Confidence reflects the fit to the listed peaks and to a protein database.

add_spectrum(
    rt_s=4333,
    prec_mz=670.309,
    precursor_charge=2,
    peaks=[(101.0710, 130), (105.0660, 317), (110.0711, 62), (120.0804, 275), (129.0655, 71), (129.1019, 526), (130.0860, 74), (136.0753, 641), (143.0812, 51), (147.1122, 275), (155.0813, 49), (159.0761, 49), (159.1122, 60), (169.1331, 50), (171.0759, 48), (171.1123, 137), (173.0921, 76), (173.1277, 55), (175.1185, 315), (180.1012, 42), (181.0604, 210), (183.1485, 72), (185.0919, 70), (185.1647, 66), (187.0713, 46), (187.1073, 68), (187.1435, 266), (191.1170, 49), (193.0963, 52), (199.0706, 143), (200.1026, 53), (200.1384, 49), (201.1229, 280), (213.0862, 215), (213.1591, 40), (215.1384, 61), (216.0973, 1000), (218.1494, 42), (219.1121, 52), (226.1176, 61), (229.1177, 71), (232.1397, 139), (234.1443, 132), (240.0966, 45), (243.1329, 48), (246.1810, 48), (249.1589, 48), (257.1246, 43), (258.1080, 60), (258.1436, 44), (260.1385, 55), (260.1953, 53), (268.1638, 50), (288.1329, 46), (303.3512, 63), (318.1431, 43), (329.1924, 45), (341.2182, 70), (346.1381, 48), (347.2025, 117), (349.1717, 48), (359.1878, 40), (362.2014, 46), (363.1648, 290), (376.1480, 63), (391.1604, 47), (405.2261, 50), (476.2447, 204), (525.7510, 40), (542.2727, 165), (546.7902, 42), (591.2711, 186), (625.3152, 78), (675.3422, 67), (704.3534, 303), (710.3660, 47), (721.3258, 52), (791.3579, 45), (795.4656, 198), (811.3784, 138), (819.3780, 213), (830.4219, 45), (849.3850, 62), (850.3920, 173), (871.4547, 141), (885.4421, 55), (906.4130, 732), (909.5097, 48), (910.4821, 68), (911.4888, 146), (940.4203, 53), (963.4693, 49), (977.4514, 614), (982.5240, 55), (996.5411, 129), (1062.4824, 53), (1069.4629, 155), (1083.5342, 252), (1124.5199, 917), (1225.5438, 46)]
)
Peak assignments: 175.12 y1 | 347.20 y3 | 476.24 y4 | 591.27 y5 | 704.35 y6 | 819.38 y7 | 906.41 y8 | 977.45 y9 | 1124.52 y10 | 216.10 b2 | 363.16 b3 | 329.19 y3-H2O | 199.07 b2-NH3 | 346.14 b3-NH3 | 101.07 immonium Q | 120.08 immonium F
Interpretation: SQFASDLDEATR (very high, 99%)
Modifications: none; Formula: C55H86N16O23; Matched intensity: 41%; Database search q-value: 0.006; Order not shown by the fragments: S1-Q2, A10-T11

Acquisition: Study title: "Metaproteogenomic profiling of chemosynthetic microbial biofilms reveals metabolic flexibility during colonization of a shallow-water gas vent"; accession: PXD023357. The sample: organism: microbial mat metagenome (Epsilon- and Gammaproteobacteria); material: filamentous microbial biofilm; setting: shallow-water marine gas vent, about 3 m depth; extract: total protein, Laemmli buffer and urea, in-gel trypsin digest; method: label-free nanoLC-MS/MS, C18, Q Exactive HF, data-dependent acquisition. The protease here was trypsin.